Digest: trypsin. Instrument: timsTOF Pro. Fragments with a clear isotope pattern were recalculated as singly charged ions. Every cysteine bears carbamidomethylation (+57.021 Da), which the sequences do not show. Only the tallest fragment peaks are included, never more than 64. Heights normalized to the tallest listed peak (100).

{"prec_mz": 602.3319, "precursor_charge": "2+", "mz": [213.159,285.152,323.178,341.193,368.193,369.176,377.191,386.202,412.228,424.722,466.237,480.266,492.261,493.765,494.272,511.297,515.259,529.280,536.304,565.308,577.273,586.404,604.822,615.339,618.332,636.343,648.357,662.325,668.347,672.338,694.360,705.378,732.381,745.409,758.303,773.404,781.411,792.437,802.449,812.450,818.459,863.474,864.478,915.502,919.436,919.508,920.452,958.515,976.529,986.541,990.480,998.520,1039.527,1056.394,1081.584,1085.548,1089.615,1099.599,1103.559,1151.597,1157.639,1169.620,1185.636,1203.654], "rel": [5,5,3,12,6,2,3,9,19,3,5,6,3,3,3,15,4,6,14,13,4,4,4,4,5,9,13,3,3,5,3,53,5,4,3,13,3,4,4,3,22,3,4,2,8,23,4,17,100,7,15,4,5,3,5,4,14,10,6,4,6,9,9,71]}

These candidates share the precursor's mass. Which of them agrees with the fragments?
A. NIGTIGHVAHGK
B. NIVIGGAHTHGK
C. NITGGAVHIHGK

Answer A: NIGTIGHVAHGK. b and y ions matched to peaks: 14 for A, 5 for B and 7 for C.

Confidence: 99%
Fragment assignments: 976.529: y10 | 1203.654: p | 705.378: y7 | 919.508: y9 | 818.459: y8 | 412.228: y4 | 958.515: y10-H2O | 511.297: y5 | 1089.615: y11 | 536.304: y11-H2O^2 | 648.357: y6 | 341.193: y3 | 386.202: b4 | 529.280: b11^2 | 368.193: b4-H2O | 285.152: b3 | 792.437: b8 | 492.261: b10-NH3^2 | 494.272: y5-NH3 | 863.474: b9 | 369.176: b4-NH3